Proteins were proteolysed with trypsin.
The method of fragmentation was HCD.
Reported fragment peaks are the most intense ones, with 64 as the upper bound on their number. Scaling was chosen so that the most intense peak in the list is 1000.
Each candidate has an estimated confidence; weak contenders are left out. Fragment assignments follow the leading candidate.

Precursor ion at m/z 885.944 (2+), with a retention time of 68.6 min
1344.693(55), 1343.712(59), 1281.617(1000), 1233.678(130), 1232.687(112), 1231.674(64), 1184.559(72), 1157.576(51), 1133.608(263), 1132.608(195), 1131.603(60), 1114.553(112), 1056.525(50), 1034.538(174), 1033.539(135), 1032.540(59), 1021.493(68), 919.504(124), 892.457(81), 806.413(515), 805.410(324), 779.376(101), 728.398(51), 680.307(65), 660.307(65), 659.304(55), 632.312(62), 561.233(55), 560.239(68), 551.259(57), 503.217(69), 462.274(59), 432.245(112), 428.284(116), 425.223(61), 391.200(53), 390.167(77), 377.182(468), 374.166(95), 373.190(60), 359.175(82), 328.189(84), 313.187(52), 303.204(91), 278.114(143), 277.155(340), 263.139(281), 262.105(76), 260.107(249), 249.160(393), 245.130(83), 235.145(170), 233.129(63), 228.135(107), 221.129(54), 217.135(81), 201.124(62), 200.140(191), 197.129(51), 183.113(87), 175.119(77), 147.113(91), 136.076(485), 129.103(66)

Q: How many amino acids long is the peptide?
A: The peptide has 15 residues.

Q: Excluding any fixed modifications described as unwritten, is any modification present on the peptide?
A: No, nothing to report.

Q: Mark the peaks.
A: [(175.119, "y1 +R"), (551.259, "y5"), (680.307, "y6 +E"), (779.376, "y7 +V"), (892.457, "y8 +I"), (1021.493, "y9 +E"), (1184.559, "y10 +Y"), (1281.617, "y11 +P"), (263.139, "b2 +VY"), (377.182, "b3 +N"), (632.312, "y11-H2O(2+)"), (245.130, "b2-H2O"), (359.175, "b3-H2O"), (235.145, "a2"), (390.167, "internal PYE"), (391.200, "internal YNI"), (136.076, "imm. Y")]

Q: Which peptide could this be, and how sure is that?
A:
* VYNIPYEIVESSMAR	0.99

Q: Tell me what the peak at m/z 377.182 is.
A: The m/z 377.182 peak is b3, meaning the first 3 residues (VYN), charge 1+.

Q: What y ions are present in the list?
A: y1, y5, y6, y7, y8, y9, y10 and y11.